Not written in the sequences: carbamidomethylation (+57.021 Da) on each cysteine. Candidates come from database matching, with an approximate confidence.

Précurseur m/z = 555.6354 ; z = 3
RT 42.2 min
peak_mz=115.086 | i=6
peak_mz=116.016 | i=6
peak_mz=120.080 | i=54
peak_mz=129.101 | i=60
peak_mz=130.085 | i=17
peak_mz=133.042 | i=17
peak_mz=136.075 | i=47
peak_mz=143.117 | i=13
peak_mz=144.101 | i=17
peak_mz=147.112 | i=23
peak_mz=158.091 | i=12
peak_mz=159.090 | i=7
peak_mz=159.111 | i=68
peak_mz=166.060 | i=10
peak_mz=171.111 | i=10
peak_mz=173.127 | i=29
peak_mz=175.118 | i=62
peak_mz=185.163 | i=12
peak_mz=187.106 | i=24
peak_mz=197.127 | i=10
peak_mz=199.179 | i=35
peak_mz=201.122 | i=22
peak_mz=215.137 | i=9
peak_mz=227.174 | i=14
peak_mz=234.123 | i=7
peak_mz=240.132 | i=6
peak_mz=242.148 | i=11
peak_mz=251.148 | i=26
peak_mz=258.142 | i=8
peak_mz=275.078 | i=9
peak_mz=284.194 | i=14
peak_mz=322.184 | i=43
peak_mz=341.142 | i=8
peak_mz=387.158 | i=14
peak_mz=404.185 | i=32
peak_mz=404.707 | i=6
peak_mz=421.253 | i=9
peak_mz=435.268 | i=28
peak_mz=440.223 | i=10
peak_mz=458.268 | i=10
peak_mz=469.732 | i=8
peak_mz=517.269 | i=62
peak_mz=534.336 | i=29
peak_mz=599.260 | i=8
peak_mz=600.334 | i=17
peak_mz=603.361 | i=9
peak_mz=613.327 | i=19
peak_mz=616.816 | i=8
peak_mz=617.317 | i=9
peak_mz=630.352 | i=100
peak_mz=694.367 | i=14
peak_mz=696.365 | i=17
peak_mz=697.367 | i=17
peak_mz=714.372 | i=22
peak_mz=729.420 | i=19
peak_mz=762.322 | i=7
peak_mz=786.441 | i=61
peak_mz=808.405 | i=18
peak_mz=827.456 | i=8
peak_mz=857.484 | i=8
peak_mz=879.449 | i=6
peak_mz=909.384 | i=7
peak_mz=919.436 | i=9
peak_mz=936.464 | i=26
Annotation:
175.12 y1
404.19 y3
517.27 y4
630.35 y5
729.42 y6
786.44 y7
857.48 y8
251.15 b2
322.18 b3
435.27 b4
534.34 b5
694.37 b6
808.41 b7
404.71 b7 2+
879.45 b8
440.22 b8 2+
936.46 b9
158.09 y1-NH3
387.16 y3-NH3
613.33 y5-NH3
919.44 b9-NH3
199.18 internal-LL-CO
227.17 internal-LL
275.08 internal-CN
284.19 internal-AIV
421.25 internal-HAIV
133.04 imm C(cam)
Potential peptides:
#1 IHAIVCNAGVLLNDR (confidence 99%)
Molecular formula: C71H121N23O21S
Monoisotopic mass: 1663.8828 Da
Intensity explained: 53%
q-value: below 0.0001

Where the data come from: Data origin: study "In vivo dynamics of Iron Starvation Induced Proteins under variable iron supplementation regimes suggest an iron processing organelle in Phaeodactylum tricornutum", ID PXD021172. The analysed material came from Phaeodactylum tricornutum. Recorded for this sample: material: cells. Proteolytic enzyme: trypsin. Acquisition instrument: Q Exactive Plus.